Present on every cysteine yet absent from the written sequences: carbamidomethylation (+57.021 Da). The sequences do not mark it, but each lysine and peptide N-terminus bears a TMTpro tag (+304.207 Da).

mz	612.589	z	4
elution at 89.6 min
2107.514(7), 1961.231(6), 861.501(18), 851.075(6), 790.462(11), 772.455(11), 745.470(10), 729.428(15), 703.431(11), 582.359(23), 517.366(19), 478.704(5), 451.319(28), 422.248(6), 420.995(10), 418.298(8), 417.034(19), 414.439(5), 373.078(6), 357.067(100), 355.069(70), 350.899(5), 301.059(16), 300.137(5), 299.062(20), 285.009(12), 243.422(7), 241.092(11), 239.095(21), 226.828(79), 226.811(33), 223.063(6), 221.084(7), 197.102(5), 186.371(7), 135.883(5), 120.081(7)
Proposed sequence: LVGESALSDLTQEAFMK - high, 99%
PTMs: only the fixed ones
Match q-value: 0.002
Protein match: RNA polymerase sigma-E factor (rpoE, Q6MPH3)
Position in protein: 27-43
Measured neutral mass: 2446.327 Da
Residues whose order the peaks leave open: G3-E4, L7-A14
What each peak is: 120.081 immonium F, 418.298 b1, 451.319 y1, 517.366 b2, 582.359 y2, 703.431 b4, 729.428 y3, 772.455 b5-H2O, 790.462 b5, 861.501 b6

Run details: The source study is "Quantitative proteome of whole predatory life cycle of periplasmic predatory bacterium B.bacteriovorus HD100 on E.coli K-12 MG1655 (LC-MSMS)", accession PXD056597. The sample was prepared from Bdellovibrio bacteriovorus HD100. Recorded for this sample: strain: HD100 and K-12 MG1655; material: cell pellet; genotype: wild type; medium: Ca/HEPES buffer. Protease for the digest: trypsin. Acquired on Orbitrap Fusion Lumos.